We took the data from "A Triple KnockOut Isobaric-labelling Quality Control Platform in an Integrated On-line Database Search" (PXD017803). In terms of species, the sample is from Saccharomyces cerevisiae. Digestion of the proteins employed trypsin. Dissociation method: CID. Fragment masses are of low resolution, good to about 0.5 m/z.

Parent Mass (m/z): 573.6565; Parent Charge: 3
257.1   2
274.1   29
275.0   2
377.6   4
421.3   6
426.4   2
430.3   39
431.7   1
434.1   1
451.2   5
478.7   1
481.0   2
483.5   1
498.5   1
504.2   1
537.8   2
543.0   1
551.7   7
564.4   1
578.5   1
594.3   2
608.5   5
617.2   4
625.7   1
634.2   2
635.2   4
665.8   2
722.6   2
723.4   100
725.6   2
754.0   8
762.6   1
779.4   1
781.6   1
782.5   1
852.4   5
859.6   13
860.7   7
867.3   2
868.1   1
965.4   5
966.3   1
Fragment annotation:
| m/z | ion |
|---|---|
| 723.4 | b9²⁺ |
| 274.1 | y2 |
| 551.7 | b6²⁺ |
| 608.5 | b7²⁺ |
| 852.4 | b4 |
| 965.4 | b5 |
| 617.2 | y5 |
| 377.6 | y6²⁺ |
| 867.3 | y7 |
| 257.1 | y2-NH3 |
Leading candidate: [iTRAQ8plex]-YVWVLHLDDVR (prob. 0.99)
Modifications: an iTRAQ 8-plex tag on the N-terminus | Molecular formula: C74[13C]7H123N20[15N]O20 | Calculated mass: 1717.9458 Da | Species: Saccharomyces cerevisiae